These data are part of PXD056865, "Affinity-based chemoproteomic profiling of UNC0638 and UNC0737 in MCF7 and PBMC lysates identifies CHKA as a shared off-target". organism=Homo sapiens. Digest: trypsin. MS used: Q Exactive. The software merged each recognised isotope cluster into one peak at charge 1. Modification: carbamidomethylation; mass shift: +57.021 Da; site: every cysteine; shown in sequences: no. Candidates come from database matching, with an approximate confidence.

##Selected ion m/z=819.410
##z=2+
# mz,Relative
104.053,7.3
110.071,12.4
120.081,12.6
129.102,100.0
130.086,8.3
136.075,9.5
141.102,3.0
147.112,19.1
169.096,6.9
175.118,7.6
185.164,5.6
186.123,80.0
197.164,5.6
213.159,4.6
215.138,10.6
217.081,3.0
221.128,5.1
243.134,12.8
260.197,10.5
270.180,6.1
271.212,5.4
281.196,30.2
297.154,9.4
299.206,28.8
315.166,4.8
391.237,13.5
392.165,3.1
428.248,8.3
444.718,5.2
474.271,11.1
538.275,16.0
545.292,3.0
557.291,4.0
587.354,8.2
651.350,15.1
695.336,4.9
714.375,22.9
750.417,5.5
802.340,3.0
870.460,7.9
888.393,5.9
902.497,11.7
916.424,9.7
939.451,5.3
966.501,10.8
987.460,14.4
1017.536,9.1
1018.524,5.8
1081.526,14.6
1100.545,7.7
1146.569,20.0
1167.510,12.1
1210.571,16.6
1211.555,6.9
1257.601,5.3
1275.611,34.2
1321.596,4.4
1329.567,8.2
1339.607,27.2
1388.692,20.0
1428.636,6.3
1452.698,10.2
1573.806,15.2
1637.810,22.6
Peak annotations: 147.11 [y1], 260.20 [y2], 391.24 [y3], 538.28 [y4], 651.35 [y5], 750.42 [y6], 966.50 [y8], 1081.53 [y9], 1210.57 [y10], 1339.61 [y11], 1452.70 [y12], 186.12 [b2], 299.21 [b3], 428.25 [b4], 557.29 [b5], 888.39 [b8], 987.46 [b9], 1100.55 [b10], 129.10 [y1-H2O], 130.09 [y1-NH3], 474.27 [y4-CH4SO], 587.35 [y5-CH4SO], 902.50 [y8-CH4SO], 1146.57 [y10-CH4SO], 1275.61 [y11-CH4SO], 1321.60 [y11-H2O], 1388.69 [y12-CH4SO], 169.10 [b2-NH3], 281.20 [b3-H2O], 271.21 [a3], 1637.81 [prec], 185.16 [VL-CO internal], 213.16 [VL internal], 215.14 [IE-CO internal], 217.08 [SE internal], 243.13 [IE internal], 392.17 [LM(ox)M internal], 104.05 [imm(M)]
First choice: GKIEEDSEVLM(ox)MIK
Certainty: 95%
Formula: C69H120N16O25S2
Calculated monoisotopic mass: 1636.8052 Da
Intensity explained: 76%
Protein match: Protein CutA (CUTA, O60888)
Location: 111-124
Organism: Homo sapiens
Precursor neutral mass: 1636.805 Da
Stretches of unproven order: G1-K2, S7-E8